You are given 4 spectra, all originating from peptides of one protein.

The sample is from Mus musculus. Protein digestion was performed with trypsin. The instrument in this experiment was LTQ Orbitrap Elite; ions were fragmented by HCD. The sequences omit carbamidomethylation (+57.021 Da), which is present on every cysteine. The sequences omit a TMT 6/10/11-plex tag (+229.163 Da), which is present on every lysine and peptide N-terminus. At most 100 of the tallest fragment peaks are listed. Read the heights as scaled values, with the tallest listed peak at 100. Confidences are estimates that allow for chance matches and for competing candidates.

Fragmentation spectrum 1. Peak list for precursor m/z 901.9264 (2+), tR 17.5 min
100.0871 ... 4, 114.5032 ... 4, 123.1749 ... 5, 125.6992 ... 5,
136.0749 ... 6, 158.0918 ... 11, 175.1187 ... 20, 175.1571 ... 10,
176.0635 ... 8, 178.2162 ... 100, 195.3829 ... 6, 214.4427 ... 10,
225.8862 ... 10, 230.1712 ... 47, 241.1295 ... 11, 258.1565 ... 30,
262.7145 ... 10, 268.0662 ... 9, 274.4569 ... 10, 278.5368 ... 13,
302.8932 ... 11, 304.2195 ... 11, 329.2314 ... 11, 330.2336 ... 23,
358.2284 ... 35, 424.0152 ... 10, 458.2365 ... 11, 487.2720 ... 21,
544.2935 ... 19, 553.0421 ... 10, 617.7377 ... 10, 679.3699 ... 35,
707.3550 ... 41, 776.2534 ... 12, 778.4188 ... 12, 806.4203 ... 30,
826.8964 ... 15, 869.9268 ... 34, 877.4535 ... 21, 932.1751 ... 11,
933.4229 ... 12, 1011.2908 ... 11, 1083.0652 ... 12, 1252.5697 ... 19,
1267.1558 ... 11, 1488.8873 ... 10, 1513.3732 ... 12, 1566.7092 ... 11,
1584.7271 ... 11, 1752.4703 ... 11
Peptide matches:
1) QEGYVASSTEAEM[Oxidation]R (99%)
Peak labels: 230.1712 is whole tag | 707.3550 is b4 | 358.2284 is b1 | 869.9268 is precursor-64^2+ | 258.1565 is y2-64 | 806.4203 is b5 | 330.2336 is a1 | 877.4535 is b6 | 487.2720 is b2 | 175.1187 is y1 | 544.2935 is b3 | 933.4229 is y9-64 | 158.0918 is y1-17 | 458.2365 is y4-64 | 136.0749 is Y immonium

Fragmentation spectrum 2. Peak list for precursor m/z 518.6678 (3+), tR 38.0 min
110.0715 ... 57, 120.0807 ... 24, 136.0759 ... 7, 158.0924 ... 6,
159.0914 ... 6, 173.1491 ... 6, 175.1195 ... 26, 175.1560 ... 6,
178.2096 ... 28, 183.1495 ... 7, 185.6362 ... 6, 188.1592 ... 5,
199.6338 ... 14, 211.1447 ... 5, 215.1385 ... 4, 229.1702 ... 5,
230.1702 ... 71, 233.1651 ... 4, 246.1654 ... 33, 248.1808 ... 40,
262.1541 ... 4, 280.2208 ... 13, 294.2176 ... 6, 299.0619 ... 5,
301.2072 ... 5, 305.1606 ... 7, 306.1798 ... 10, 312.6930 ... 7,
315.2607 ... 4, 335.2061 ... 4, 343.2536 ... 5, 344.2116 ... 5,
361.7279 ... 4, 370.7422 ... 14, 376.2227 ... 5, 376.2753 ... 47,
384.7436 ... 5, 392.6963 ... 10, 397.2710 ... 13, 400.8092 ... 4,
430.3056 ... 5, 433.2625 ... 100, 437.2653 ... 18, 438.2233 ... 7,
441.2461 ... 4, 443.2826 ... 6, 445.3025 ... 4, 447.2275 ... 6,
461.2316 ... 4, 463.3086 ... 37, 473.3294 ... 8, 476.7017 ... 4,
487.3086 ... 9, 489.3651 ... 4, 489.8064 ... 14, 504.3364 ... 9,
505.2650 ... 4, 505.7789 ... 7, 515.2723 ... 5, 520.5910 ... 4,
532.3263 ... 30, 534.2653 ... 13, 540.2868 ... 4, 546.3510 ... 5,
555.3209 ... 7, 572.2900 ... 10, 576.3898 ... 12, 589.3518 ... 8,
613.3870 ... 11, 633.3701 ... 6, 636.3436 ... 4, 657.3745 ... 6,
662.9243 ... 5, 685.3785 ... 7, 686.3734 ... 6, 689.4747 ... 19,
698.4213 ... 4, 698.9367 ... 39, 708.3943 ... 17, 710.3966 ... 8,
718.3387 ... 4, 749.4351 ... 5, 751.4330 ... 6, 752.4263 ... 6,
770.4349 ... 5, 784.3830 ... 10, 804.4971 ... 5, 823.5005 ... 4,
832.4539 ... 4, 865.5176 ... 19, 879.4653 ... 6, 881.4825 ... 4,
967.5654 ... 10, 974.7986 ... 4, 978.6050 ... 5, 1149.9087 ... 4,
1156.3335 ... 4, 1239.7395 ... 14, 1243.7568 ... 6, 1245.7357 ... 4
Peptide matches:
1) KYDIISK (99%)
Peak labels: 433.2625 is b3^2+ | 230.1702 is whole tag | 376.2753 is y1 | 463.3086 is y2 | 689.4747 is y4 | 865.5176 is b3 | 489.8064 is b4^2+ | 576.3898 is y3 | 967.5654 is y6 | 136.0759 is Y immonium | 294.2176 is b1^2+ | 546.3510 is b5^2+ | 978.6050 is b4 | 804.4971 is y5 | 505.2650 is internal YDII | 445.3025 is y2-18

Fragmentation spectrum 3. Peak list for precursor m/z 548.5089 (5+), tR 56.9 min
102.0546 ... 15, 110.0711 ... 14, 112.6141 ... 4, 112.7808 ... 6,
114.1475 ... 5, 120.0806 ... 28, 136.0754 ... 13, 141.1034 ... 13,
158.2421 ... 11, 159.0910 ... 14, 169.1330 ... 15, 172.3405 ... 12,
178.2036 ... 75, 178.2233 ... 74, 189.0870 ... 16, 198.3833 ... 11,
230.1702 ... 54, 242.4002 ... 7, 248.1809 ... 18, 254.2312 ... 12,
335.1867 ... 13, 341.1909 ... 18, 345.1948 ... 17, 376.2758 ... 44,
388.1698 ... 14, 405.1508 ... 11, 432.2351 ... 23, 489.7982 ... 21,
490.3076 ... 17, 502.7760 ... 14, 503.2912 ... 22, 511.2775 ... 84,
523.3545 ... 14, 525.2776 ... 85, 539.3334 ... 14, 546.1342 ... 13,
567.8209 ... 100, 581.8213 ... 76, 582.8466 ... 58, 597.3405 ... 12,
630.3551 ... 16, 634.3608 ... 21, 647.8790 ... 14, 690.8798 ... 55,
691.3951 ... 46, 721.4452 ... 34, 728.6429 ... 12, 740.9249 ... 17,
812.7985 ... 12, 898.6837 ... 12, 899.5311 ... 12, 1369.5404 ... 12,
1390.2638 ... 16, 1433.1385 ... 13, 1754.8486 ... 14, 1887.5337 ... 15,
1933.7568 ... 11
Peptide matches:
1) DAHRPGWLPVSESVTRPTFK (99%)
Peak labels: 525.2776 is b7^2+ | 581.8213 is b8^2+ | 582.8466 is y8^2+ | 690.8798 is y10^2+ | 230.1702 is whole tag | 691.3951 is b4-18 | 376.2758 is y1 | 721.4452 is y4 | 120.0806 is F immonium | 432.2351 is b6^2+ | 489.7982 is y6^2+ | 345.1948 is b1 | 630.3551 is b9^2+ | 102.0546 is E immonium | 523.3545 is y2 | 110.0711 is H immonium | 159.0910 is W immonium | 539.3334 is y7^2+

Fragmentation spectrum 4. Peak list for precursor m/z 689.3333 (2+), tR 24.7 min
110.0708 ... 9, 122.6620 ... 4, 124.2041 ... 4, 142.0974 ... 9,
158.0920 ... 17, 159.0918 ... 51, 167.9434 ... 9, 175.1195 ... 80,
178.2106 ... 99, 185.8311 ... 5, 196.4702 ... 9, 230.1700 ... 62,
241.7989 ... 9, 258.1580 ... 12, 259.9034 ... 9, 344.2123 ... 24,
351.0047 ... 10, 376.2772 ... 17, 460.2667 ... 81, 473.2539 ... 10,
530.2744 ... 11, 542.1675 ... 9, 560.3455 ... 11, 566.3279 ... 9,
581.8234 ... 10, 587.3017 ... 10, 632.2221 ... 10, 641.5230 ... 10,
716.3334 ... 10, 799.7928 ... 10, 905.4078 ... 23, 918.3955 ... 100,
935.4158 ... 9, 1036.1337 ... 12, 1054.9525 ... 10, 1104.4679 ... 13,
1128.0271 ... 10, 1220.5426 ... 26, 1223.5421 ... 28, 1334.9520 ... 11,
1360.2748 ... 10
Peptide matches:
1) NEGGESDWVR (99%)
Peak labels: 918.3955 is b7 | 460.2667 is y3 | 175.1195 is y1 | 230.1700 is whole tag | 159.0918 is W immonium | 344.2123 is b1 | 905.4078 is y8 | 158.0920 is y1-17 | 1104.4679 is b8 | 530.2744 is b3 | 716.3334 is b5 | 587.3017 is b4 | 473.2539 is b2

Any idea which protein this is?
Titin (Ttn, A2ASS6).